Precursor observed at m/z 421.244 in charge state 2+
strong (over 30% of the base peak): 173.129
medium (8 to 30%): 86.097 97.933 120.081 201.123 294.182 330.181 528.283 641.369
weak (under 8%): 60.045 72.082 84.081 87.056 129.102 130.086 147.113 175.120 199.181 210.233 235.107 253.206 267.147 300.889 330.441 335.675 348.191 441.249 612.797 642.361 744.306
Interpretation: SLLSFFK
Posterior probability: 99%
Modified residues: none; Chemical formula: C42H64N8O10; Monoisotopic mass: 840.4745 Da; Bonds covered: 5 of 6; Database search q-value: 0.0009; From protein: COMM domain-containing protein (NEMVEDRAFT_v1g116741, A7SFX4); Position in protein: 45-51; Species: Nematostella vectensis; Measured neutral mass: 840.473 Da
What each peak is: 60.045 a1+, 84.081 imm. K-NH3, 86.097 imm. L/I, 120.081 imm. F, 129.102 y1-H2O+, 130.086 y1-NH3+, 147.113 y1+, 173.129 a2+, 201.123 b2+, 235.107 int. SF, 294.182 y2+, 330.181 int. LSF-H2O, 348.191 int. LSF, 441.249 y3+, 528.283 y4+, 641.369 y5+

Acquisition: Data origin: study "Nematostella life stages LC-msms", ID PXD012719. Source organism: Nematostella vectensis. The protease used was trypsin. Mass spectrometer: Q Exactive. Fragmentation method: HCD.